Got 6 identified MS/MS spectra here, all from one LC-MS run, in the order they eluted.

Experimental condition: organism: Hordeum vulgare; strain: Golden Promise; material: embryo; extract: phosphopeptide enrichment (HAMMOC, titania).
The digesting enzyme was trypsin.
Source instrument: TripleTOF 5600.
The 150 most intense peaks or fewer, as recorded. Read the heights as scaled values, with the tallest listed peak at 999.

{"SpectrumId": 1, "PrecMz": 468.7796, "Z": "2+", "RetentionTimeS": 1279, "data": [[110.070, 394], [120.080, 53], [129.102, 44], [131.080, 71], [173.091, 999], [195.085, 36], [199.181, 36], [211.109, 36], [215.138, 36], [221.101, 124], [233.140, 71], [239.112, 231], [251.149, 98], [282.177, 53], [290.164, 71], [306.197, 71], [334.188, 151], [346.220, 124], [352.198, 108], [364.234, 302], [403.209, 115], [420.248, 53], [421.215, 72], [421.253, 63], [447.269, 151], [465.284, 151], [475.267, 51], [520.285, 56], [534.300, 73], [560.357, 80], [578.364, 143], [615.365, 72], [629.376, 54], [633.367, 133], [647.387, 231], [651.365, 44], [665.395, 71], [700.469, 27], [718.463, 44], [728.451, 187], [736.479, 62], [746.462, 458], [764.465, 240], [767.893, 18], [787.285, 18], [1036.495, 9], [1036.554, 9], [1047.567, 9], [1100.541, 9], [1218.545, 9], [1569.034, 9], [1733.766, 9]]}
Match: ILHTISVPG, 0.98
Modified residues: none; Backbone bonds with an ion: 5 of 8; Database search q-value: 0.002; Specificity: one end was not made by the enzyme; Stretches of unproven order: I1-H3, P8-G9
Marked peaks: imm(H) = 110.070, y2 = 173.091, a2 = 199.181, TI internal = 215.138, HT-H2O internal = 221.101, HT internal = 239.112, LH internal = 251.149, LHT-H2O internal = 334.188, b3-H2O = 346.220, LHT internal = 352.198, b3 = 364.234, b4-H2O = 447.269, b4 = 465.284, b5-H2O = 560.357, b5 = 578.364, b6-H2O = 647.387, b6 = 665.395, b7-H2O = 746.462, b7 = 764.465

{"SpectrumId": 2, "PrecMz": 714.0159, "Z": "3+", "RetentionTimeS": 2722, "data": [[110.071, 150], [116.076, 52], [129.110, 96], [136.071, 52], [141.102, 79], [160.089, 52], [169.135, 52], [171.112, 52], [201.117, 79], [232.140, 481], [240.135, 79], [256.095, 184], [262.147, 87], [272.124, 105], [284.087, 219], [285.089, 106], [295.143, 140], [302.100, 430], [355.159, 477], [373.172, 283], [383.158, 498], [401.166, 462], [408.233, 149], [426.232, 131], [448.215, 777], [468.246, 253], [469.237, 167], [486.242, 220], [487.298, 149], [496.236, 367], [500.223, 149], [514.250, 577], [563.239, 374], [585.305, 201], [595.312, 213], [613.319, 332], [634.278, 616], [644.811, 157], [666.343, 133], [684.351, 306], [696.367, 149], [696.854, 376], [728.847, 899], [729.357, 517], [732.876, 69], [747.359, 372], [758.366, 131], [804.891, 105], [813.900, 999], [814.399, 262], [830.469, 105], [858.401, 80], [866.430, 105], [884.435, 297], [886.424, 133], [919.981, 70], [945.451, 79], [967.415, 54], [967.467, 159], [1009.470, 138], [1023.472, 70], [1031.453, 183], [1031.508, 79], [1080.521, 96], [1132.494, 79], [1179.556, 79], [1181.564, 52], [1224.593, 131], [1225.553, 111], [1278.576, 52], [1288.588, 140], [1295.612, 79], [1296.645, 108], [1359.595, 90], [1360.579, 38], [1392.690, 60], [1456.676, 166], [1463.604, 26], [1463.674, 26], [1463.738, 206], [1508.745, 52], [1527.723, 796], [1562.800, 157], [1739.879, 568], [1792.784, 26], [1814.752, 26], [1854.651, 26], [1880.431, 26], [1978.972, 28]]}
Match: EGDVIVAPAGSIM[Oxidation]HLAN[Deamidated]TDGR, 0.99
Modified residues: oxidation on M13 and deamidation on N17; Backbone bonds with an ion: 13 of 20; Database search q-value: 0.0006; Stretches of unproven order: E1-D3, P8-A9, G10-I12, T18-D19, G20-R21
Marked peaks: imm(H) = 110.071, VA internal = 171.112, y2 = 232.140, APA internal = 240.135, GDV internal = 272.124, b3-H2O = 284.087, b3 = 302.100, a4 = 373.172, b4-H2O = 383.158, b4 = 401.166, PAGSI internal = 426.232, y4 = 448.215, b5-H2O = 496.236, b5 = 514.250, y5 = 563.239, b6-H2O = 595.312, b6 = 613.319, y6 = 634.278, y12^2 = 644.811, b7-H2O = 666.343, b7 = 684.351, y14^2 = 728.847, y7 = 747.359, y16-H2O^2 = 804.891, y16^2 = 813.900, y16^2 13C = 814.399, y8 = 884.435, y18^2 = 919.981, y9 = 1031.453, y12-CH4SO = 1224.593, y12 = 1288.588, y14-CH4SO = 1392.690, y14 = 1456.676, y15 = 1527.723, y16-CH4SO = 1562.800, y17 = 1739.879

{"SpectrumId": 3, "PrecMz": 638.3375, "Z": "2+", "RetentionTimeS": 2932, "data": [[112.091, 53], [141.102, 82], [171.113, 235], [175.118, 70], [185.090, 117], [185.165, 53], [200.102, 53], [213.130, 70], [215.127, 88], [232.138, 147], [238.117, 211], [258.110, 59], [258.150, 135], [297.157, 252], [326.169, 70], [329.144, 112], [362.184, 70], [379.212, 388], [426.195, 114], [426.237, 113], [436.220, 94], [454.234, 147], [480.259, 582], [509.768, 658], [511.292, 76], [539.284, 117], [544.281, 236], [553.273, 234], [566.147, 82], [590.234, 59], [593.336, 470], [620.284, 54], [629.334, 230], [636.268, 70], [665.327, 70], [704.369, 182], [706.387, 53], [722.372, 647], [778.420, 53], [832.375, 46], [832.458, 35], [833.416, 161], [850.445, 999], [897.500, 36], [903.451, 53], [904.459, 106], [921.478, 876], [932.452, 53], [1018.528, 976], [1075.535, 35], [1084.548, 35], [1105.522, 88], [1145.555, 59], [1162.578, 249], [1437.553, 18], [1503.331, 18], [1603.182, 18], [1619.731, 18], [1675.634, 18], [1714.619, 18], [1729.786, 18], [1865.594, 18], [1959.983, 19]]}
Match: LGSPAQELTFGR, 0.99
Modified residues: none; Backbone bonds with an ion: 11 of 11; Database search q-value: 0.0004; Stretches of unproven order: none
Marked peaks: b2 = 171.113, y1 = 175.118, SP internal = 185.090, AQ internal = 200.102, y2 = 232.138, PAQ internal = 297.157, AQE internal = 329.144, y3-NH3 = 362.184, y3 = 379.212, PAQE internal = 426.195, b5 = 426.237, y4 = 480.259, y9^2 = 509.768, PAQEL internal = 539.284, y10-H2O^2 = 544.281, y5 = 593.336, precursor-H2O^2 = 629.334, b7-H2O = 665.327, y6-H2O = 704.369, y6 = 722.372, b8-H2O = 778.420, y7-NH3 = 833.416, y7 = 850.445, y8-H2O = 903.451, y8-NH3 = 904.459, y8 = 921.478, y9 = 1018.528, b11-NH3 = 1084.548, y11-NH3 = 1145.555, y11 = 1162.578

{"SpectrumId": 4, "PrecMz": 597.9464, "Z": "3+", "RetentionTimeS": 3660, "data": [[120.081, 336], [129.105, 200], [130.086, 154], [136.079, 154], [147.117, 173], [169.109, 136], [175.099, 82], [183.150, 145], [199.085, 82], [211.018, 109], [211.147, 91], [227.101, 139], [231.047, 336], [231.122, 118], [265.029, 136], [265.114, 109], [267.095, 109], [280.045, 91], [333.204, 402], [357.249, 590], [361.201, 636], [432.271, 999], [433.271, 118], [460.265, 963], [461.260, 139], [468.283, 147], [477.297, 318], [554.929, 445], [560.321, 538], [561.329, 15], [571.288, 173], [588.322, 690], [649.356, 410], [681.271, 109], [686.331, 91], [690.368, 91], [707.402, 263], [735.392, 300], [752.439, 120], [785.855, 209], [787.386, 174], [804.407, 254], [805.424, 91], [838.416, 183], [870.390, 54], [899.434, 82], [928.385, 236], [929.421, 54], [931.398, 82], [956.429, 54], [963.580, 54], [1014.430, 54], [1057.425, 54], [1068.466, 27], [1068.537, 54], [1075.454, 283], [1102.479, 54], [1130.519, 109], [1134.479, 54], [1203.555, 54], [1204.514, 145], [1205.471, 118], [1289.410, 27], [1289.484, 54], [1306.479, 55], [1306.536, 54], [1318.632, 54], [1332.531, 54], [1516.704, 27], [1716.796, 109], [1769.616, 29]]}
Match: RGFVQFC[Glutathione]YEPIK, 0.90
Modified residues: glutathionylation on C7; Backbone bonds with an ion: 7 of 11; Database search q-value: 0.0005; Stretches of unproven order: R1-F3, P10-K12
Marked peaks: imm(F) = 120.081, y1-NH3 = 130.086, a3 = 333.204, y3 = 357.249, b3 = 361.201, a4 = 432.271, a4 13C = 433.271, b4 = 460.265, y4-H2O = 468.283, b5-NH3 = 571.288, b5 = 588.322, y5 = 649.356, a6 = 707.402, b6 = 735.392, y6 = 1057.425, y7 = 1204.514, b8-NH3 = 1289.484, b8 = 1306.536

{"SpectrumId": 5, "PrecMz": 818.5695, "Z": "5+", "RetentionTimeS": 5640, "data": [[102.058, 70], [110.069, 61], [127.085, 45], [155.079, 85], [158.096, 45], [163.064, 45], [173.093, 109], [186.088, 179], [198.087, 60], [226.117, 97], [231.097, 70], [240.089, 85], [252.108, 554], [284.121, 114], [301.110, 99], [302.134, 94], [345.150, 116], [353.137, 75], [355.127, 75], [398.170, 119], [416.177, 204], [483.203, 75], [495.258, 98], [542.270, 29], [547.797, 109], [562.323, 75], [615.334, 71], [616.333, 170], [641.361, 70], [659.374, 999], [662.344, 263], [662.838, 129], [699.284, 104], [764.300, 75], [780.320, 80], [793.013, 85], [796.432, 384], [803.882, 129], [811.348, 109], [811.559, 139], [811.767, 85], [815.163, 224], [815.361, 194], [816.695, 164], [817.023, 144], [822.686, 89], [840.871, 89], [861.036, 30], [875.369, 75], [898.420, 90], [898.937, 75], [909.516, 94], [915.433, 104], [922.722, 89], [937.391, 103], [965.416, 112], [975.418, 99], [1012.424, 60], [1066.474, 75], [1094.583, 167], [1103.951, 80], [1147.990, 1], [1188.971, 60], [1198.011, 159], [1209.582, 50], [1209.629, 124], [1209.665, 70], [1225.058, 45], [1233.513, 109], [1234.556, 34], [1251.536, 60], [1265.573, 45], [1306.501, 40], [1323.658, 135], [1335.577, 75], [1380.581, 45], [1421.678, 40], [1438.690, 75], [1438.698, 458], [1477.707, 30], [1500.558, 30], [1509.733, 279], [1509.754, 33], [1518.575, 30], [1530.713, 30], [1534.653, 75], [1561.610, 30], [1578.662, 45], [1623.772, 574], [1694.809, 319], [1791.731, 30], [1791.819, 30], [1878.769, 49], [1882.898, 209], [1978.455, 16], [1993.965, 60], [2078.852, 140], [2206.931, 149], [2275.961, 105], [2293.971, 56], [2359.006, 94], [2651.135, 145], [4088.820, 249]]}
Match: ATENPADNAAHKDDQGNAEEQSTANADNN[Deamidated]GQIHPGASTVK, 0.98
Modified residues: deamidation on N29; Backbone bonds with an ion: 22 of 39; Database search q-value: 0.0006; Stretches of unproven order: A1-T2, P5-D7, N8-D13, D14-Q15, G16-N17, A18-E19, G30-Q31, G35-K40
Marked peaks: imm(H) = 110.069, b2-H2O = 155.079, b2 = 173.093, NA internal = 186.088, PGA internal = 226.117, TE internal = 231.097, b3-H2O = 284.121, b3 = 302.134, b4-H2O = 398.170, b4 = 416.177, y11^2 = 547.797, y6 = 562.323, y7-H2O = 641.361, y7 = 659.374, y13^2 = 662.344, b7 = 699.284, y8 = 796.432, y16-NH3^2 = 803.882, precursor-NH3^5 = 815.163, precursor-NH3^5 13C = 815.361, b24^3 = 822.686, b17^2 = 875.369, y18^2 = 898.420, y9 = 909.516, b27^3 = 922.722, b10-H2O = 937.391, b19^2 = 975.418, y11 = 1094.583, b21^2 = 1103.951, b23^2 = 1198.011, y12 = 1209.629, b24^2 = 1233.513, y13 = 1323.658, b13 = 1335.577, y14-NH3 = 1421.678, y14 = 1438.690, y15 = 1509.733, b15 = 1578.662, y16 = 1623.772, y17 = 1694.809, y19 = 1882.898, b20 = 2078.852, b21 = 2206.931, b22-H2O = 2275.961, b22 = 2293.971, b26 = 2651.135, precursor = 4088.820

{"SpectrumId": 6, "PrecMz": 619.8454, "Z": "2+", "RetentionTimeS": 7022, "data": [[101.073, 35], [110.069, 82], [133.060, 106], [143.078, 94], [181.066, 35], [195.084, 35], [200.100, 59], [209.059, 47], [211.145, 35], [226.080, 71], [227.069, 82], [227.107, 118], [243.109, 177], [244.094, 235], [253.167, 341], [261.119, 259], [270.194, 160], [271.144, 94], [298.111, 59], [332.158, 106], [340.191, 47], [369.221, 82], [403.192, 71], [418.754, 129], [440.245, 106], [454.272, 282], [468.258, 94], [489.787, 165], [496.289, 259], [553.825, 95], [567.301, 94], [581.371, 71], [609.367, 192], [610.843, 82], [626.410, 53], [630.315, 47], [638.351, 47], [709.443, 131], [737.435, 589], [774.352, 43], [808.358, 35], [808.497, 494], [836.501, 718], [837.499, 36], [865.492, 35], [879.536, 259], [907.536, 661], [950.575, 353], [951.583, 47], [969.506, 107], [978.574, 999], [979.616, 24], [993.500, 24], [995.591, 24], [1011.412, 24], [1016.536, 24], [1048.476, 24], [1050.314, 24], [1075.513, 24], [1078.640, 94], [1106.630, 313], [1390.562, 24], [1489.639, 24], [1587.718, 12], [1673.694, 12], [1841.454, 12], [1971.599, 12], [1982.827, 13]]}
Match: LRPEIQVAAQN, 0.99
Modified residues: none; Backbone bonds with an ion: 8 of 10; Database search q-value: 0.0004; Specificity: one end was not made by the enzyme; Stretches of unproven order: L1-R2, P3-E4
Marked peaks: y1 = 133.060, y2-H2O = 243.109, y2-NH3 = 244.094, b2-NH3 = 253.167, y2 = 261.119, b2 = 270.194, y3 = 332.158, b6^2 = 369.221, y4 = 403.192, b7^2 = 418.754, b8^2 = 454.272, b9^2 = 489.787, b4 = 496.289, b10^2 = 553.825, b5 = 609.367, precursor-H2O^2 = 610.843, y6 = 630.315, PEIQVA internal = 638.351, b6 = 737.435, b7 = 836.501, b7 13C = 837.499, b8 = 907.536, a9 = 950.575, a9 13C = 951.583, y9 = 969.506, b9 = 978.574, a10 = 1078.640, b10 = 1106.630